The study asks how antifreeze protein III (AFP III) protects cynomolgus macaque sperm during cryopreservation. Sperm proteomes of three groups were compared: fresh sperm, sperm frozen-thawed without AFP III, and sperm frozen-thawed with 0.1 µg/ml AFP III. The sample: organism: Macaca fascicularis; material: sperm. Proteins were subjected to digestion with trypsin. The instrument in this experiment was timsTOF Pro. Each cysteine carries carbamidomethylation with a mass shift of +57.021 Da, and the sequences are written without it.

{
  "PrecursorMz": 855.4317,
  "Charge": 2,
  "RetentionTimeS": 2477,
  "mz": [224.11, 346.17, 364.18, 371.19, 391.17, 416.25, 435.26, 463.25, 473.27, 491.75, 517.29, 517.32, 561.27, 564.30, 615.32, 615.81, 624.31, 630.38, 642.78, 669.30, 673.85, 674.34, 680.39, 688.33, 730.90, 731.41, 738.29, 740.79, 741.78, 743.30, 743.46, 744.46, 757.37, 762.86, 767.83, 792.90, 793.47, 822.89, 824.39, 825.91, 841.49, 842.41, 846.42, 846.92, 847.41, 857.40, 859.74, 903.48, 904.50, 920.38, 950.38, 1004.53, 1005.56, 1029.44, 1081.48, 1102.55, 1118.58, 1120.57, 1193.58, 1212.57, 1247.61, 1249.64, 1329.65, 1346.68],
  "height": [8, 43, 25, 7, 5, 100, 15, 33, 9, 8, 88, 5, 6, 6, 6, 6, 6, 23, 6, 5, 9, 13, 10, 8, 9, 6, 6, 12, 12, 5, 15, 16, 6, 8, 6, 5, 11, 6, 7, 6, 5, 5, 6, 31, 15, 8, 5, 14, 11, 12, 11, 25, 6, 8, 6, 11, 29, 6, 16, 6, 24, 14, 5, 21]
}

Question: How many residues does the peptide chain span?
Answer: Its length is 15 residues.

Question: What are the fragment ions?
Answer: 416.25: y4 | 517.29: y5 | 630.38: y6 | 743.46: y7 | 903.48: y8 | 1004.53: y9 | 1118.58: y10 | 1247.61: y11 | 624.31: y11^2 | 1346.68: y12 | 673.85: y12^2 | 364.18: b3 | 463.25: b4 | 1193.58: b10 | 615.81: y11-NH3^2 | 1329.65: y12-NH3 | 346.17: b3-H2O | 688.33: b6-H2O | 950.38: b8-NH3 | 435.26: a4 | 846.42: parent-H2O^2 | 846.92: parent-NH3^2 | 371.19: TPTA internal

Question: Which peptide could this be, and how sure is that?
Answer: YSIVENTCIITPTAK
Match probability: 99%

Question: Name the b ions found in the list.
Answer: b3, b4 and b10.

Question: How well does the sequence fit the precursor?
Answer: Taking 855.4426 as the calculated m/z, the error equals -12.7 ppm.

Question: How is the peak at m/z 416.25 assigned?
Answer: m/z 416.25 = y4; the last 4 residues (PTAK), charge 1+.